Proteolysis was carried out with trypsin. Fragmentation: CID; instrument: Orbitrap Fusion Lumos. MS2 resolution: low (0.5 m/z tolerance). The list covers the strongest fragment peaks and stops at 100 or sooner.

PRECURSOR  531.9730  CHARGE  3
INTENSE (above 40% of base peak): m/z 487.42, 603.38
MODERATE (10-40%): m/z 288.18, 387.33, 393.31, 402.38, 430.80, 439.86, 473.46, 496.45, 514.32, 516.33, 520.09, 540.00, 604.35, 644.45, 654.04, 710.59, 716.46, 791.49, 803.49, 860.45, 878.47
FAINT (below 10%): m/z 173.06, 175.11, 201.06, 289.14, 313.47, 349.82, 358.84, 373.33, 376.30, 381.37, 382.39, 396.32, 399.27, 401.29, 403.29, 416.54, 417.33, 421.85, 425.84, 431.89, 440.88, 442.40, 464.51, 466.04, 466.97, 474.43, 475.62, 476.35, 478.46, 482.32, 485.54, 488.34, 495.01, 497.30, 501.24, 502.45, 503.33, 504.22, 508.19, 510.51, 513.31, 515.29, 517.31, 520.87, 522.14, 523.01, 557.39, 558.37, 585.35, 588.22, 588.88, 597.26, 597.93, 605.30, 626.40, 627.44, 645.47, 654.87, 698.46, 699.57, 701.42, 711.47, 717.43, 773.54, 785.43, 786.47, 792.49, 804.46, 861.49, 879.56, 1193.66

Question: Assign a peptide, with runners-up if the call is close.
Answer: (tmt)-VLDSFSLSDLLR - 99%

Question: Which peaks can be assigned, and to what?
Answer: 175.11 = y1 +R | 288.18 = y2 +L | 401.29 = y3 +L | 516.33 = y4 +D | 603.38 = y5 +S | 716.46 = y6 +L | 358.84 = y6++ | 803.49 = y7 +S | 402.38 = y7++ | 557.39 = b3 +(tmt)-VLD | 644.45 = b4 +S | 791.49 = b5 +F | 878.47 = b6 +S | 439.86 = b6++ | 496.45 = b7++ +L | 540.00 = b8++ +S | 1193.66 = b9 +D | 597.26 = b9++ | 654.04 = b10++ +L | 710.59 = b11++ +L | 585.35 = y5-H2O | 698.46 = y6-H2O | 349.82 = y6-H2O++ | 393.31 = y7-H2O++ | 626.40 = b4-H2O | 860.45 = b6-H2O | 430.80 = b6-H2O++ | 487.42 = b7-H2O++ | 517.31 = y4 13C | 558.37 = b3 13C | 604.35 = y5 13C | 627.44 = b4-H2O 13C | 645.47 = b4 13C | 699.57 = y6-H2O 13C | 717.43 = y6 13C | 792.49 = b5 13C | 804.46 = y7 13C | 861.49 = b6-H2O 13C | 879.56 = b6 13C

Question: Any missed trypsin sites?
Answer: No, none.

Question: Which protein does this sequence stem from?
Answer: Type IV pilus assembly protein PilM (Synpcc7942_2453, Q31KD6), residues 57 to 68.